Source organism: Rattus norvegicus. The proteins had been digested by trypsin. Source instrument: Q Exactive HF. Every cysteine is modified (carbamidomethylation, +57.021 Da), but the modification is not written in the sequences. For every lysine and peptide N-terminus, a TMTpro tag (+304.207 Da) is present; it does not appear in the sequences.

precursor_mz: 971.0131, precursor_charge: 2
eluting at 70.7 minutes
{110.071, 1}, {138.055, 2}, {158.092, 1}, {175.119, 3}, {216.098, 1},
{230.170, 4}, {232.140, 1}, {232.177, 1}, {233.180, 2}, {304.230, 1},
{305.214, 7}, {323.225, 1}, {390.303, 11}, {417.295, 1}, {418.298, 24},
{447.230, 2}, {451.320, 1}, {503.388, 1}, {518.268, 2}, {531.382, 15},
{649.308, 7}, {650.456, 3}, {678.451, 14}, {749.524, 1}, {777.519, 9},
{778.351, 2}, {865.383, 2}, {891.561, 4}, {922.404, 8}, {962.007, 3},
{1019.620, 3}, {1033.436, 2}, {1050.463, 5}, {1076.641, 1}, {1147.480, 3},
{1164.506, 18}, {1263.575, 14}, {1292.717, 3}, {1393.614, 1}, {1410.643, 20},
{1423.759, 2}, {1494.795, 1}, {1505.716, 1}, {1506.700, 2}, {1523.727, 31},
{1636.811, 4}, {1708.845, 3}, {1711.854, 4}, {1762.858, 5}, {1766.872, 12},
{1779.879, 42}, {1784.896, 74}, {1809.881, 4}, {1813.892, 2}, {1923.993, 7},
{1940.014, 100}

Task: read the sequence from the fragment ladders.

Precursor neutral mass is 1940.012 Da (m/z 971.0131, charge state 2+).

Beginning at water plus a proton (19.018), read the y ions from the C-terminus:
y1 175.119: +156.101 = R
y2 232.140: +57.021 = G
y4 447.230: +215.090 = a gap that may be N + T, or Q + S (this step gives no order)
y5 518.268: +71.038 = A
y6 649.308: +131.040 = M
y7 778.351: +129.043 = E
y8 865.383: +87.032 = S
y9 922.404: +57.021 = G
y10 1050.463: +128.059 = Q
y11 1164.506: +114.043 = N
y12 1263.575: +99.069 = V
y13 1410.643: +147.068 = F
y14 1523.727: +113.084 = L/I
From the last y ion to the whole peptide (MH+): 417.29 = L/I with the terminal +304.21

b ions, from the N-terminus, starting at a proton (1.007):
b1 418.298: +417.291 = L/I with the terminal +304.21
b2 531.382: +113.084 = L/I
b3 678.451: +147.069 = F
b4 777.519: +99.068 = V
b5 891.561: +114.042 = N
b6 1019.620: +128.059 = Q
b7 1076.641: +57.021 = G
b9 1292.717: +216.076 = a gap that may be D + T, or E + S (this step gives no order)
b10 1423.759: +131.042 = M
b11 1494.795: +71.036 = A

From these steps alone: LLFVNQGSEMA{215.090}GR. L stands for leucine or isoleucine, which have the same mass.

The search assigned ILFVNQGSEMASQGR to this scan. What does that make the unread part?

SQ accounts for the 215.090 gap (calc. 215.091).
Its calculated mass is 1940.011 Da, and the precursor gives 1940.012.

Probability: 0.99
Peaks accounted for:
175.119,y1
232.140,y2
447.230,y4
518.268,y5
649.308,y6
778.351,y7
865.383,y8
922.404,y9
1050.463,y10
1164.506,y11
1263.575,y12
1410.643,y13
1523.727,y14
418.298,b1
531.382,b2
678.451,b3
777.519,b4
891.561,b5
1019.620,b6
1076.641,b7
1292.717,b9
1423.759,b10
1494.795,b11
158.092,y1-NH3
1033.436,y10-NH3
1147.480,y11-NH3
1393.614,y13-NH3
1505.716,y14-H2O
1506.700,y14-NH3
390.303,a1
503.388,a2
650.456,a3
749.524,a4
962.007,parent-H2O++
216.098,int. SQ
305.214,intact tag